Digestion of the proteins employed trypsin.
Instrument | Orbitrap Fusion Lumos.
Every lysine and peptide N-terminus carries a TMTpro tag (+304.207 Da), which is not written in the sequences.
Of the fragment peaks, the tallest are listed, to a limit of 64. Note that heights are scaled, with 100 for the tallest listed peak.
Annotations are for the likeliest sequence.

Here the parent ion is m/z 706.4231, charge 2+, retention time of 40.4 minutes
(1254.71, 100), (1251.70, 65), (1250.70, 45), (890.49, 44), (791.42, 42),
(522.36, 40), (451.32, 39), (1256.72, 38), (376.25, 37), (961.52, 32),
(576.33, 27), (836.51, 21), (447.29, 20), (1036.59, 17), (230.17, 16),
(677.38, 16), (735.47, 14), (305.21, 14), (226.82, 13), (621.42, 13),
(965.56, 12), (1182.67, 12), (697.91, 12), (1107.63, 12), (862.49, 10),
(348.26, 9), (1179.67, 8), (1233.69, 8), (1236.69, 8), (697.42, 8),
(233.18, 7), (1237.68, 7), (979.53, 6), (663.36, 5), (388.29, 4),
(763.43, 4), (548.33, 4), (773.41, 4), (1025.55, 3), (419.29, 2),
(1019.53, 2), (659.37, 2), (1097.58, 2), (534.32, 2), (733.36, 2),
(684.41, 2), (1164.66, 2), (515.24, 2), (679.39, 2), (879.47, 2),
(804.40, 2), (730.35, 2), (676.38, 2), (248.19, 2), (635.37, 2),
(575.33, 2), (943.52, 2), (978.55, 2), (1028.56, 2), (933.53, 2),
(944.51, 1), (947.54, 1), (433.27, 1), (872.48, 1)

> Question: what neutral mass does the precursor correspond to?
Computed: 1410.832 Da. Method: (m/z − 1.00728) × 2.

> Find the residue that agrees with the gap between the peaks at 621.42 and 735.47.
Delta = 114.05; match: asparagine (N) (residue mass 114.04).

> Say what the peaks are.
451.32 is y1 | 522.36 is y2 | 621.42 is y3 | 735.47 is y4 | 836.51 is y5 | 965.56 is y6 | 1036.59 is y7 | 376.25 is b1 | 447.29 is b2 | 576.33 is b3 | 677.38 is b4 | 791.42 is b5 | 890.49 is b6 | 961.52 is b7 | 947.54 is y6-H2O | 659.37 is b4-H2O | 773.41 is b5-H2O | 872.48 is b6-H2O | 943.52 is b7-H2O | 944.51 is b7-NH3 | 348.26 is a1 | 419.29 is a2 | 548.33 is a3 | 763.43 is a5 | 862.49 is a6 | 933.53 is a7 | 697.42 is prec-H2O^2 | 697.91 is prec-NH3^2 | 305.21 is whole tag

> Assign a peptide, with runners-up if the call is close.
AAETNVAK
Confidence: 99%

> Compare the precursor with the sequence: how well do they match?
Error in ppm: -0.8 (calculated m/z 706.4237).

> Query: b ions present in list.
b1, b2, b3, b4, b5, b6 and b7.